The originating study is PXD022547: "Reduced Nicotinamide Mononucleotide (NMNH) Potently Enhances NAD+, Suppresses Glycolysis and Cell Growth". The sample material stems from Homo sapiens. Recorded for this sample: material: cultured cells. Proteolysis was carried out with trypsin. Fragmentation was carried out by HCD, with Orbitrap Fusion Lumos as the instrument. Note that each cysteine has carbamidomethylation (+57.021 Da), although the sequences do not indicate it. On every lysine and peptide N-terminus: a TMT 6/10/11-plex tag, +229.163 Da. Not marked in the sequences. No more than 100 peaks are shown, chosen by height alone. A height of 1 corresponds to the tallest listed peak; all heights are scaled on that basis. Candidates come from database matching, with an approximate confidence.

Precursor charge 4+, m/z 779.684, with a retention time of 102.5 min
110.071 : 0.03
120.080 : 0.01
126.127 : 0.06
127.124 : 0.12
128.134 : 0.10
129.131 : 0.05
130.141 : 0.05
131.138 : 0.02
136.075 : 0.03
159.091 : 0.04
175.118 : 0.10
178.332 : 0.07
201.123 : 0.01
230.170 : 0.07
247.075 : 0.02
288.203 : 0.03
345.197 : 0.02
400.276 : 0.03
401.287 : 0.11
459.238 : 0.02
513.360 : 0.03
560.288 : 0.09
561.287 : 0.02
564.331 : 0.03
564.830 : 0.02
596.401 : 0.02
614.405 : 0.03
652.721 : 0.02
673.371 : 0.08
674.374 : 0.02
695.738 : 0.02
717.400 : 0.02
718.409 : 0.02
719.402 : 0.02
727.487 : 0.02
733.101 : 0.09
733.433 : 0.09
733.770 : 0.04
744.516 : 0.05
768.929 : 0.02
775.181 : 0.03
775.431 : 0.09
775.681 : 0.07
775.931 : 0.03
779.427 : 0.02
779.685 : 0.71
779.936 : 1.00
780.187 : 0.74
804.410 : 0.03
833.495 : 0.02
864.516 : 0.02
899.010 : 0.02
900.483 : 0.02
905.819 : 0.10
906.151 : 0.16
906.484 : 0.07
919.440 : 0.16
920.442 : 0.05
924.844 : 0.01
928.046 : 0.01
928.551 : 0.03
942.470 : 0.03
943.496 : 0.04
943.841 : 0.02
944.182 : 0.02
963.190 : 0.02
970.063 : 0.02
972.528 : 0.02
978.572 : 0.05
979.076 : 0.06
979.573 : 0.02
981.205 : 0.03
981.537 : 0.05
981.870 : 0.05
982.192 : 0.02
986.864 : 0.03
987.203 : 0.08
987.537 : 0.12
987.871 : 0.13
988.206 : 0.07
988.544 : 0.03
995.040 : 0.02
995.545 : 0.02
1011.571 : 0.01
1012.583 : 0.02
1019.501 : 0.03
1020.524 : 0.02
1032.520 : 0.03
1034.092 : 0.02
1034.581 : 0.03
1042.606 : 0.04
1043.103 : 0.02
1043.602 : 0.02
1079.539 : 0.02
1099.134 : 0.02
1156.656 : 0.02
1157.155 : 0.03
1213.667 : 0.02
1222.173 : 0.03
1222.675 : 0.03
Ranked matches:
1) DNTIMDLQTQLKEVLRENDLLR (confidence 99%)
Mods: only the fixed ones
Theoretical neutral mass: 3114.7113 Da
Backbone bonds with an ion: 13 of 21
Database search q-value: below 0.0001
Species: Homo sapiens
Order not shown by the fragments: Q10-E13, V14-D19
Interpreted peaks:
126.127,tag reporter
127.124,tag reporter
128.134,tag reporter
129.131,tag reporter
130.141,tag reporter
131.138,tag reporter
175.118,y1
230.170,cleaved tag
247.075,int(MD)
288.203,y2
345.197,b1
401.287,y3
459.238,b2
560.288,b3
561.287,b3 iso1
564.331,y9²⁺
564.830,y9²⁺ iso1
652.721,y14³⁺
673.371,b4
674.374,b4 iso1
733.101,y16³⁺
733.433,y16³⁺ iso1
733.770,y16³⁺ iso2
775.181,prec-H2O⁴⁺
775.431,prec-NH3⁴⁺
775.681,prec-NH3⁴⁺ iso1
775.931,prec-NH3⁴⁺ iso2
779.685,prec⁴⁺
779.936,prec⁴⁺ iso1
780.187,prec⁴⁺ iso2
804.410,b5
905.819,b19³⁺
906.151,b19³⁺ iso1
906.484,b19³⁺ iso2
919.440,b6
920.442,b6 iso1
928.046,y13²⁺
928.551,y13²⁺ iso1
943.496,b20³⁺
970.063,y14-NH3²⁺
978.572,y14²⁺
979.076,y14²⁺ iso1
979.573,y14²⁺ iso2
981.205,b21³⁺
981.537,b21³⁺ iso1
981.870,b21³⁺ iso2
995.040,b13²⁺
995.545,b13²⁺ iso1
1011.571,y8-NH3
1012.583,y8-NH3 iso1
1032.520,b7
1034.092,y15-NH3²⁺
1042.606,y15²⁺
1043.103,y15²⁺ iso1
1043.602,y15²⁺ iso2
1099.134,y16²⁺
1156.656,y17²⁺
1157.155,y17²⁺ iso1
1213.667,y18-NH3²⁺
1222.173,y18²⁺
1222.675,y18²⁺ iso1